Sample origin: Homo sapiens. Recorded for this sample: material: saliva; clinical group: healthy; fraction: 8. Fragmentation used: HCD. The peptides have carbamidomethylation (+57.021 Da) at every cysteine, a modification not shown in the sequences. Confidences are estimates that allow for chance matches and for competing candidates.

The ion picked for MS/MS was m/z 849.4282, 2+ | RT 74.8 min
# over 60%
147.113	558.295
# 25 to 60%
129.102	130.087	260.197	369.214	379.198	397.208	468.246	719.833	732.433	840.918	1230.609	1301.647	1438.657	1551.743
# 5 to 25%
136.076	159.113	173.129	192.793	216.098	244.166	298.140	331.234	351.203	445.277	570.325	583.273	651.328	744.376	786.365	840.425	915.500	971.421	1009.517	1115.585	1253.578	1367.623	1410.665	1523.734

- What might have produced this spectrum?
  - (-17.03)-QVSVADAEQRGENALK - 0.99

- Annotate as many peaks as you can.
  129.102 (y1-H2O) | 130.087 (y1-NH3) | 147.113 (y1) | 260.197 (y2) | 298.140 (b3) | 331.234 (y3) | 369.214 (a4) | 379.198 (b4-H2O) | 397.208 (b4) | 445.277 (y4) | 468.246 (b5) | 558.295 (y10²⁺) | 583.273 (b6) | 651.328 (y12²⁺) | 719.833 (b14²⁺) | 744.376 (y14²⁺) | 840.425 (prec-H2O²⁺) | 840.918 (prec-NH3²⁺) | 915.500 (y8) | 1115.585 (y10) | 1230.609 (y11) | 1253.578 (b12) | 1301.647 (y12) | 1367.623 (b13) | 1410.665 (a14) | 1438.657 (b14) | 1551.743 (b15)

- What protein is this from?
  Keratin, type II cytoskeletal 4 (KRT4, P19013), residues 380 to 395.

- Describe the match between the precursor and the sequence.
  With a calculated m/z of 849.4263, the error comes to +2.2 ppm.